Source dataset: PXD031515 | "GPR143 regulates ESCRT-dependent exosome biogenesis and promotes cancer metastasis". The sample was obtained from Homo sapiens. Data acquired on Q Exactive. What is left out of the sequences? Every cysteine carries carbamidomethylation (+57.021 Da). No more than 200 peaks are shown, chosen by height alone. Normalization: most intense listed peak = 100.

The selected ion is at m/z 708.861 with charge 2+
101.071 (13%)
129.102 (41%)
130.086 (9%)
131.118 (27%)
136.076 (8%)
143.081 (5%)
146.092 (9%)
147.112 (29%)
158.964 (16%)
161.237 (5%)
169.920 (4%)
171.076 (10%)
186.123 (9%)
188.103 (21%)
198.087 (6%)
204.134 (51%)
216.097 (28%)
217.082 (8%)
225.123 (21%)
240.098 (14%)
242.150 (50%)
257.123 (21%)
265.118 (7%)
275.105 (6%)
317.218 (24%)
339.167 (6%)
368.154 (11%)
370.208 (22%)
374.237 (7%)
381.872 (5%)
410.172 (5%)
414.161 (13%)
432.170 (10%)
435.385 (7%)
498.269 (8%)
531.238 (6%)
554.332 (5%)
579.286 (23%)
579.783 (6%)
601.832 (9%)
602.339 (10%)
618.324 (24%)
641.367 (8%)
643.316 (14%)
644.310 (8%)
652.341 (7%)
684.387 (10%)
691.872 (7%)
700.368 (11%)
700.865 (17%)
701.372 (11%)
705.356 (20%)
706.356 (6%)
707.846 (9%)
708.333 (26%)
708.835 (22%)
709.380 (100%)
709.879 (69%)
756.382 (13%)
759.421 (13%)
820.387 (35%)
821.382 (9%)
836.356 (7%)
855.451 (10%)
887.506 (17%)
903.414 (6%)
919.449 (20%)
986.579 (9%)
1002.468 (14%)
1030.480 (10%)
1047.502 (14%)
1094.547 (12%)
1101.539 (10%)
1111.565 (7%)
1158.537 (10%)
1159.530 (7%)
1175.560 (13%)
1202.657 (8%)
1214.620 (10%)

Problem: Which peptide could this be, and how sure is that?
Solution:
  IQQQVDSPM[+15.9949]NLK (near certain, 99%)

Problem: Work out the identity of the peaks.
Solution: 101.071 -> imm Q | 129.102 -> y1-H2O+ | 130.086 -> y1-NH3+ | 147.112 -> y1+ | 225.123 -> b2-NH3+ | 242.150 -> b2+ | 370.208 -> b3+ | 374.237 -> y3+ | 498.269 -> b4+ | 554.332 -> y5-CH4SO+ | 579.286 -> y10-H2O++ | 579.783 -> y10-H2O++ isotope | 618.324 -> y5+ | 641.367 -> y6-CH4SO+ | 643.316 -> y11-H2O++ | 705.356 -> y6+ | 706.356 -> y6+ isotope | 756.382 -> y7-CH4SO+ | 820.387 -> y7+ | 821.382 -> y7+ isotope | 855.451 -> y8-CH4SO+ | 919.449 -> y8+ | 1030.480 -> y9-NH3+ | 1047.502 -> y9+ | 1111.565 -> y10-CH4SO+ | 1158.537 -> y10-NH3+ | 1159.530 -> y10-NH3+ isotope | 1175.560 -> y10+